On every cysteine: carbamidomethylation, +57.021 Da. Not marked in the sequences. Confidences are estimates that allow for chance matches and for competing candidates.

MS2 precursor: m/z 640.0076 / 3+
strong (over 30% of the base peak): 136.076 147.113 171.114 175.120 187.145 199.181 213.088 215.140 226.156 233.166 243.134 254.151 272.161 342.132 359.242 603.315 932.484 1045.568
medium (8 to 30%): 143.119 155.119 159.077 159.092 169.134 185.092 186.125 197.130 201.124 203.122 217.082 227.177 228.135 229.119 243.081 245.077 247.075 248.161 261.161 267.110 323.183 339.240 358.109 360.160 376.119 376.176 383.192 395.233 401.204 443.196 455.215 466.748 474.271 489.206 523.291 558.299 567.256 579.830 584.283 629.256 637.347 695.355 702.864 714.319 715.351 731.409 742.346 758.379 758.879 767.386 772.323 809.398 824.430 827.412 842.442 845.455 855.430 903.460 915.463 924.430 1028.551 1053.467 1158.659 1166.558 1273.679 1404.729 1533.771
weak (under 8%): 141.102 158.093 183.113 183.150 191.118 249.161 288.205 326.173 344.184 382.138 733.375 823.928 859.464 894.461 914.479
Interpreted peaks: y1 +R = 175.120; y2 +I = 288.205; y3 +A = 359.242; y4 +D = 474.271; y5 +E = 603.315; y6 +K = 731.409; y7 +N = 845.455; y8 +S = 932.484; y8++ = 466.748; y9 +L = 1045.568; y9++ = 523.291; y10 +I = 1158.659; y10++ = 579.830; y11 +D = 1273.679; y11++ = 637.347; y12 +M = 1404.729; y12++ = 702.864; y13 +E = 1533.771; y13++ = 767.386; y14++ +L = 823.928; b2 +IG = 171.114; b3 +T = 272.161; y1-NH3 = 158.093; y8-H2O = 914.479; y8-NH3 = 915.463; y9-NH3 = 1028.551; y13-H2O++ = 758.379; y13-NH3++ = 758.879; y16-NH3++ = 894.461; b3-H2O = 254.151; b7-H2O = 742.346; b8-H2O = 855.430; a2 = 143.119; internal-GT = 159.077; internal-LS-H2O = 183.113; internal-TL-CO = 187.145; internal-TL-H2O = 197.130; internal-IL-CO = 199.181; internal-LS = 201.124; internal-TL = 215.140; internal-ED-CO = 217.082; internal-IL = 227.177; internal-DI = 229.119; internal-LE = 243.134; internal-ED = 245.077; internal-MD = 247.075; internal-TLE-H2O = 326.173; internal-TLE = 344.184; internal-EMD-H2O = 358.109; internal-MDI = 360.160; internal-EMD = 376.119; internal-GTLE = 401.204; internal-LEMD = 489.206; y14++ M+1 = 824.430
Candidate sequences:
1. IGTLEMDILSNKEDAIR: 99%
Modifications: none
Molecular formula: C81H140N22O29S
Theoretical neutral mass: 1916.9877 Da
Mass error: +6.9 ppm
Matched intensity: 65%
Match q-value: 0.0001
Taxon: Kuenenia stuttgartiensis

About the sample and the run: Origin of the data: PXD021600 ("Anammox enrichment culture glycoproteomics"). The study's record names Candidatus Kuenenia stuttgartensis and Candidatus Brocadia sapporoensis. Sample conditions: material: enrichment culture biomass. The digestion used trypsin. Note that the data were acquired on Q Exactive with HCD fragmentation.